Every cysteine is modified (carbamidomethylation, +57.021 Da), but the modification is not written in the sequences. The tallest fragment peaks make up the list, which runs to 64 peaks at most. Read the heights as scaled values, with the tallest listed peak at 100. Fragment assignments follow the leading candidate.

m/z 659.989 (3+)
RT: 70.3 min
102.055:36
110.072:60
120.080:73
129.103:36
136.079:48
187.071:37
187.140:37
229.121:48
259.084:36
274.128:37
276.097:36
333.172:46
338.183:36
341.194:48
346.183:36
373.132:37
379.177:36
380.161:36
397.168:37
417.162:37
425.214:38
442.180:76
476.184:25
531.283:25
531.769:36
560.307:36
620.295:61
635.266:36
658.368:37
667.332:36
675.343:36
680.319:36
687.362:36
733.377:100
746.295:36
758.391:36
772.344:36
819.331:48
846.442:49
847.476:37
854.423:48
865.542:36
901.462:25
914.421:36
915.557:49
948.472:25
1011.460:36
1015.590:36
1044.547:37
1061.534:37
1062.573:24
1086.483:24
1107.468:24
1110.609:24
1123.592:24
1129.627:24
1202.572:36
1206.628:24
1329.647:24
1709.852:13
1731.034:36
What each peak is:
102.055 → Imm-E
129.103 → y1-H2O
276.097 → b2
333.172 → y3
476.184 → b4
531.283 → y10++
620.295 → y6
733.377 → y7
846.442 → y8
1061.534 → y10
Best match: M[Oxidation]QAELDNVNTLLSEAEGK (90%)
Modified residues: oxidation on M1; Elemental formula: C81H136N22O33S; Calculated monoisotopic mass: 1976.9361 Da; Share of listed intensity explained: 19%; Bond coverage: 7 of 17; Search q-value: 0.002; Measured neutral mass: 1976.945 Da; Residues the ladder does not order: M1-Q2, A3-E4, L5-V8, N9-T10, S13-A15, E16-K18

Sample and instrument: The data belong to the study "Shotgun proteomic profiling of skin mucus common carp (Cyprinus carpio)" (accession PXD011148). The sample was sourced from Cyprinus carpio. Sample details: material: skin mucus; treatment: Ichthyophthirius multifiliis exposure by cohabitation; time: 1 day post-exposure; group: exposed 1 day. Digestion: trypsin. Analysis was carried out on TripleTOF 5600.